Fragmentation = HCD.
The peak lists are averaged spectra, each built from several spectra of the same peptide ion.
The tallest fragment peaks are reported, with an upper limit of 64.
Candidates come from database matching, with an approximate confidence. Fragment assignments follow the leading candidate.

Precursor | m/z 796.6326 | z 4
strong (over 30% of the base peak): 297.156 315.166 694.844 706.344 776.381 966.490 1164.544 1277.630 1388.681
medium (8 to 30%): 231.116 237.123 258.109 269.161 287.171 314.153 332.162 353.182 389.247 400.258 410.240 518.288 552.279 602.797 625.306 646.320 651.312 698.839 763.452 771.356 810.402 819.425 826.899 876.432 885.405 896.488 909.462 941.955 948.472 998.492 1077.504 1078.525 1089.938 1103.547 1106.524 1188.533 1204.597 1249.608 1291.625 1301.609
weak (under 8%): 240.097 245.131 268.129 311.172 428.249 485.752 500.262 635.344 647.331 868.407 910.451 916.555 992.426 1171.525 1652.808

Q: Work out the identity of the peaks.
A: 389.25 is y3, 518.29 is y4, 647.33 is y5, 810.40 is y6, 909.46 is y7, 966.49 is y8, 1103.55 is y9, 552.28 is y9++, 1204.60 is y10, 602.80 is y10++, 1291.63 is y11, 646.32 is y11++, 1388.68 is y12, 694.84 is y12++, 776.38 is y13++, 1652.81 is y14, 826.90 is y14++, 876.43 is y15++, 941.96 is y16++, 771.36 is b8, 885.41 is b9, 998.49 is b10, 1188.53 is b12, 1301.61 is b13, 651.31 is b13++, 315.17 is y5-H2O++, 948.47 is y8-H2O, 231.12 is internal MV, 240.10 is internal EQ-H2O, 245.13 is internal IM, 258.11 is internal EQ, 314.15 is internal MVT-H2O, 332.16 is internal MVT, 910.45 is y7 M+1

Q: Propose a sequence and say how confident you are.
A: AKAEQAGDNLSCIMVTYPSTHGVYEETIR
P(correct): 99%
Lower-ranked matches: none found

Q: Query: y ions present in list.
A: y3, y4, y5, y6, y7, y8, y9, y10, y11, y12, y13, y14, y15 and y16.

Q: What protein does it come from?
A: Glycine dehydrogenase (decarboxylating) (gcvP, P33195), residues 637 to 665.

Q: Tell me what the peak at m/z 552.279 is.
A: The signal at m/z 552.279 corresponds to y9++, namely the last 9 residues (HGVYEETIR), charge 2+.

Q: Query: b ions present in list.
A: b8, b9, b10, b12 and b13.